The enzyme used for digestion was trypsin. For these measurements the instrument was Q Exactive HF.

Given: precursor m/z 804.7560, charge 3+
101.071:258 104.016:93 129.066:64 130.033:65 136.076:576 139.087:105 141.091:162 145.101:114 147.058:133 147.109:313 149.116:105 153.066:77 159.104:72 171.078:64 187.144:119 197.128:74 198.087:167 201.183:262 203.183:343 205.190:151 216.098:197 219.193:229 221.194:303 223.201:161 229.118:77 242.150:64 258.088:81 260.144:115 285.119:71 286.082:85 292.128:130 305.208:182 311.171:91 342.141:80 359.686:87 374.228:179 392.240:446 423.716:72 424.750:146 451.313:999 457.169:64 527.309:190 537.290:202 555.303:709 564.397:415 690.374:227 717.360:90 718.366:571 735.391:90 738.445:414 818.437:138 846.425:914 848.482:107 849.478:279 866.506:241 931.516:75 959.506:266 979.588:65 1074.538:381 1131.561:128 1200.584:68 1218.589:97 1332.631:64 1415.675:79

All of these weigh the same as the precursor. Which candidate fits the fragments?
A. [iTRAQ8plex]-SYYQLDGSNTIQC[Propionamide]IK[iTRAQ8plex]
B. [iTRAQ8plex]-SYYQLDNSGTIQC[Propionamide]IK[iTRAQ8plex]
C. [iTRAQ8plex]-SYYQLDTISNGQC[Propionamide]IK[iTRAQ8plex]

A, namely [iTRAQ8plex]-SYYQLDGSNTIQC[Propionamide]IK[iTRAQ8plex]. Matches among the b and y ions: 14 for A, 12 for B and 10 for C.

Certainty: 0.90
Marked peaks: 451.313: y1 | 564.397: y2 | 738.445: y3 | 866.506: y4 | 979.588: y5 | 392.240: b1 | 555.303: b2 | 718.366: b3 | 846.425: b4 | 959.506: b5 | 1074.538: b6 | 1131.561: b7 | 1218.589: b8 | 1332.631: b9 | 849.478: y4-NH3 | 537.290: b2-H2O | 1200.584: b8-H2O | 1415.675: b10-H2O | 527.309: a2 | 690.374: a3 | 931.516: a5 | 198.087: int NT-H2O | 216.098: int NT | 229.118: int LD | 242.150: int QL | 292.128: int YQ | 101.071: imm Q | 136.076: imm Y